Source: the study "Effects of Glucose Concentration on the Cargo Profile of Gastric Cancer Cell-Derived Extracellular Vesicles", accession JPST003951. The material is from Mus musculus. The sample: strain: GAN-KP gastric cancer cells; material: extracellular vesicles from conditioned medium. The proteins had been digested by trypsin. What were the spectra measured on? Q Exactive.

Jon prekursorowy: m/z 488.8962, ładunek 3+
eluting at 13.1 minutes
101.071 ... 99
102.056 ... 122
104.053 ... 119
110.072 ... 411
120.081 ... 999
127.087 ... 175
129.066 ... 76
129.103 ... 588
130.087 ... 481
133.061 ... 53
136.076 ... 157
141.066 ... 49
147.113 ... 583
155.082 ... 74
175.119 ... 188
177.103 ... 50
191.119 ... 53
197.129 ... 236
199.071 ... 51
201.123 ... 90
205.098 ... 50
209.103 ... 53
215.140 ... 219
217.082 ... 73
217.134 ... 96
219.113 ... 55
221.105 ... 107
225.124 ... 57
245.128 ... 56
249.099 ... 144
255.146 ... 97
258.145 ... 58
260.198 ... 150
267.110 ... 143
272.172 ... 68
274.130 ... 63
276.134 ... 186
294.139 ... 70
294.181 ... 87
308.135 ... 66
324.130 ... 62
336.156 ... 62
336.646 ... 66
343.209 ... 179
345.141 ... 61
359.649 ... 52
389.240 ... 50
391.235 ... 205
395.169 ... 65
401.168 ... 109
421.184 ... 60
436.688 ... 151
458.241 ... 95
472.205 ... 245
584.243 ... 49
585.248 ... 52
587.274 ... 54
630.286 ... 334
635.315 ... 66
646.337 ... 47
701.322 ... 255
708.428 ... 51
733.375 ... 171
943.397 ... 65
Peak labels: y1 at 147.113; y2 at 294.181; y3 at 391.235; y11(2+) at 587.274; b2 at 155.082; b6(2+) at 308.135; b7(2+) at 336.646; b8(2+) at 401.168; b9(2+) at 436.688; b10 at 943.397; b10(2+) at 472.205; y1-18 at 129.103; y1-17 at 130.087; b3-18 at 274.130; a2 at 127.087; internal HA at 209.103; internal PF-28 at 217.134; internal PF at 245.128; internal HAD at 324.130; internal HGEA at 395.169; internal PHAD at 421.184; E immonium at 102.056; M immonium at 104.053; H immonium at 110.072; F immonium at 120.081
Plausible peptides:
* GPHADHGEAAMPFK - 99%
Mods: none; Elemental formula: C64H93N19O19S; Monoisotopic mass: 1463.6616 Da; Error: +3.5 ppm; Intensity explained: 55%; Cleavages seen: 10 of 13; Protein match: Epidermal growth factor receptor kinase substrate 8 (Eps8, Q08509); Position in protein: 500-513; Precursor neutral mass: 1463.667 Da; Order taken from the database: G1-P2, A4-H6